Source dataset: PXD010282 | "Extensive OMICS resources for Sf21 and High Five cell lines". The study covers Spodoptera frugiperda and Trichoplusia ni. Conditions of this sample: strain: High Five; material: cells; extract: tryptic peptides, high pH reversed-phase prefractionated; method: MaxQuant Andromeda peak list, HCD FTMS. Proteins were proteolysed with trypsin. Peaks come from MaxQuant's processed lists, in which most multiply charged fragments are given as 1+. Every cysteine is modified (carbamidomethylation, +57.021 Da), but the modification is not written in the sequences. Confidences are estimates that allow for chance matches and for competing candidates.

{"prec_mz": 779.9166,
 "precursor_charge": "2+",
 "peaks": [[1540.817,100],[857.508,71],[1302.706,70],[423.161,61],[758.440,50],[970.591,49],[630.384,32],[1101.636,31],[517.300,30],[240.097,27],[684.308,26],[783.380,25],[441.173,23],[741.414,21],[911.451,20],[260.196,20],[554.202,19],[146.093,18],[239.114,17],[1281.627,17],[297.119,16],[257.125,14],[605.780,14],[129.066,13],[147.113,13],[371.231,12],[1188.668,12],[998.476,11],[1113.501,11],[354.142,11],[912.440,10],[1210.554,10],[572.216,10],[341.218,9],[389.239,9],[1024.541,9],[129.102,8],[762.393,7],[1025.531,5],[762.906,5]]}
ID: QQGGSMLVQLQELK, probability 0.99
Mods: none | Formula: C66H115N19O22S | Monoisotopic mass: 1557.8185 Da | Error: +0.1 ppm | Share of listed intensity explained: 67% | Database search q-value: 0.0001 | Source protein: Structural maintenance of chromosomes protein (LOC113492451, A0A7E5VBM4) | Residues: 666-679 | Protein's organism: Trichoplusia ni | Neutral mass: 1557.819 Da | Order not fixed by the main ion series: none
Fragment ions: 129.102 is y1-H2O, 147.113 is y1, 239.114 is b2-H2O, 240.097 is b2-NH3, 257.125 is b2, 260.196 is y2, 297.119 is b3-NH3, 341.218 is internal LVQ, 354.142 is b4-NH3, 371.231 is y3-H2O, 389.239 is y3, 441.173 is b5-NH3, 517.300 is y4, 572.216 is b6-NH3, 630.384 is y5, 684.308 is b7-H2O, 741.414 is y6-NH3, 758.440 is y6, 783.380 is b8-H2O, 857.508 is y7, 970.591 is y8, 1101.636 is y9, 1188.668 is y10, 1281.627 is b12-H2O, 1302.706 is y12